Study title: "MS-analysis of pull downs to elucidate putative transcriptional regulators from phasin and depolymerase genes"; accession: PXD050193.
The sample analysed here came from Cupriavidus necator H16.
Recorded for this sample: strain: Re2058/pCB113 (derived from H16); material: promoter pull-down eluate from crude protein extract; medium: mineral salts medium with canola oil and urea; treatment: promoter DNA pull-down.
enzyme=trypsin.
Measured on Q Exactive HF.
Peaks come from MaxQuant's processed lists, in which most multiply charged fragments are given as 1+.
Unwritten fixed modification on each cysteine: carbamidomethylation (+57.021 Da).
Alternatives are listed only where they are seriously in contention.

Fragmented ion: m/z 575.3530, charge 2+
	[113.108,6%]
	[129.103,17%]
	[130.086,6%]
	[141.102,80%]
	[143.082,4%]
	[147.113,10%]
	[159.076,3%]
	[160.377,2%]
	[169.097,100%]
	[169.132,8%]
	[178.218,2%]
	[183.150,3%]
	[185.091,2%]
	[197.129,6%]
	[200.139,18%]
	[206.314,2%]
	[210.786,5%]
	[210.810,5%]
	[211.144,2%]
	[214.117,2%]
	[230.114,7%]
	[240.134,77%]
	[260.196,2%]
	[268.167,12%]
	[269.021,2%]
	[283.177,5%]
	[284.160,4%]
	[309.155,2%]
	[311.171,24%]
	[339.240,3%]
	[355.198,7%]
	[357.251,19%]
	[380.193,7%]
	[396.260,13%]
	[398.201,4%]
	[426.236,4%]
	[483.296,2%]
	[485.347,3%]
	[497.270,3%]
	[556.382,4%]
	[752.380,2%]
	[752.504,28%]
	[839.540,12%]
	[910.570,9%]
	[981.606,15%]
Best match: [+26.0157]-AAAASPVAKPLK
How sure: fairly high, 85%
Theoretical neutral mass: 1148.6917 Da
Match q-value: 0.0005
Protein's organism: Cupriavidus necator
Precursor neutral mass: 1148.691 Da
Order not fixed by the main ion series: A1-A2, P6-V7
Annotated peaks:
y1-H2O	129.103
y1-NH3	130.086
a2	141.102
internal AA	143.082
y1	147.113
internal AS	159.076
b2	169.097
internal PV-CO	169.132
internal PL-CO	183.150
internal SP	185.091
internal PV	197.129
internal AK	200.139
internal PL	211.144
internal AAA	214.117
internal AAS	230.114
b3	240.134
y2	260.196
internal PVA	268.167
a4	283.177
internal SPV	284.160
b4	311.171
y3-H2O	339.240
internal ASPV	355.198
y3	357.251
b5-H2O	380.193
internal PVAK	396.260
b5	398.201
y4	485.347
y5	556.382
y7	752.504
y8	839.540
y9	910.570
y10	981.606